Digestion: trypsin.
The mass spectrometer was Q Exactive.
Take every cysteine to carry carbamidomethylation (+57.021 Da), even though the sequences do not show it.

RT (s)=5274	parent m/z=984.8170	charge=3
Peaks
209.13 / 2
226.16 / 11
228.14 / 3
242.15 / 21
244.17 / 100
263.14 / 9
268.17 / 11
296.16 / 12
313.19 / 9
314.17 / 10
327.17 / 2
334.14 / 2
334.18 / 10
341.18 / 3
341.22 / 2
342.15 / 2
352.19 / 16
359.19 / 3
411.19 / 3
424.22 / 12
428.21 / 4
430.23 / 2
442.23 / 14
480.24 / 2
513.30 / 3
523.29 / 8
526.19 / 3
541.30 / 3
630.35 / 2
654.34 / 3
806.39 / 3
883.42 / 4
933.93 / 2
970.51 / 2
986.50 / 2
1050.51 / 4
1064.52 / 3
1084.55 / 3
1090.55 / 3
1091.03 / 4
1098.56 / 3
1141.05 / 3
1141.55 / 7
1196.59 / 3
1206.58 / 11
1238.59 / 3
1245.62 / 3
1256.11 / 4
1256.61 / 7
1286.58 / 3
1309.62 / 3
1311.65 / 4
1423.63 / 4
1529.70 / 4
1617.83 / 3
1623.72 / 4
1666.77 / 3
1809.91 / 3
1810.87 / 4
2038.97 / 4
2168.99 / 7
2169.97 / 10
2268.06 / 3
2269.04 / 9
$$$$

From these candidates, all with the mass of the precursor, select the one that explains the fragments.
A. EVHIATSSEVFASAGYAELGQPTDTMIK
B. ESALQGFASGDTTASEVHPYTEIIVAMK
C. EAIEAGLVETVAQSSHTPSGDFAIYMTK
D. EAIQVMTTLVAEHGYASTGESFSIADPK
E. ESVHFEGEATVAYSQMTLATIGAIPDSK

Option: D; peptide: EAIQVMTTLVAEHGYASTGESFSIADPK. Matching b and y ions: 1 for A, 1 for B, 3 for C, 16 for D and 1 for E.

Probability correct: 99%
Ions assigned:
y2-H2O: 226.16
internal QV: 228.14
internal IQ: 242.15
y2: 244.17
b3-H2O: 296.16
internal AIQ: 313.19
b3: 314.17
internal MTT: 334.14
y3-H2O: 341.18
internal IQV: 341.22
y3: 359.19
b4-H2O: 424.22
y4: 430.23
b4: 442.23
a5: 513.30
b5-H2O: 523.29
b5: 541.30
y6: 630.35
y18^2: 933.93
y10: 1050.51
y22^2: 1141.05
y23^2: 1206.58
y12: 1238.59
y24^2: 1256.11
y24^2 13C: 1256.61
y13: 1309.62
y15: 1529.70
y16: 1666.77